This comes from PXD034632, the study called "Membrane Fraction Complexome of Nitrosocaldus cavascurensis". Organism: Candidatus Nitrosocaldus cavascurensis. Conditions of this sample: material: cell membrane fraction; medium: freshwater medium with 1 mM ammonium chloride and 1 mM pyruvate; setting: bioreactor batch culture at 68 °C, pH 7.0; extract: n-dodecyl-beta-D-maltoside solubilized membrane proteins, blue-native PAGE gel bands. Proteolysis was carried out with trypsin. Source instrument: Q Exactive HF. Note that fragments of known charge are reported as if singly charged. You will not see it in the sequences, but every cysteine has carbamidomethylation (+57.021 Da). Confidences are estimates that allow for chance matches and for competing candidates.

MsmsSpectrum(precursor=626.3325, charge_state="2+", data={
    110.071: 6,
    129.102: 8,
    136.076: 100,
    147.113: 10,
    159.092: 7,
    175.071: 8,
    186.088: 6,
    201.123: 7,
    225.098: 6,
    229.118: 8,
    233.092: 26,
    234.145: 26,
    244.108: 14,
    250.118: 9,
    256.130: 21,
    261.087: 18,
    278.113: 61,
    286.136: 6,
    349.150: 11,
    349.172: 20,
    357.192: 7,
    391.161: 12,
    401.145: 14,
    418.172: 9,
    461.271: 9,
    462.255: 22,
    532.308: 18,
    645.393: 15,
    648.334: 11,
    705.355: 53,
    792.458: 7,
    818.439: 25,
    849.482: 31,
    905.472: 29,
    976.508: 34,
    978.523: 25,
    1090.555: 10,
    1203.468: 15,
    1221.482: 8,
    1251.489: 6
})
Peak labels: 129.102: y1-H2O | 147.113: y1 | 175.071: b2 | 256.130: b3-H2O | 461.271: y4 | 532.308: y5 | 645.393: y6 | 792.458: y7 | 849.482: y8 | 978.523: y9
Ranking:
1. SSVEGFIASQVK - 99%
Mods: none; Calculated monoisotopic mass: 1250.6507 Da; Precursor error: -0.2 ppm; Explained intensity: 20%; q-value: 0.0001; Source protein: Uncharacterized protein (NCAV_0122, A0A2K5ANV6); Residues: 889-900; Neutral mass: 1250.650 Da; Stretches of unproven order: S9-V11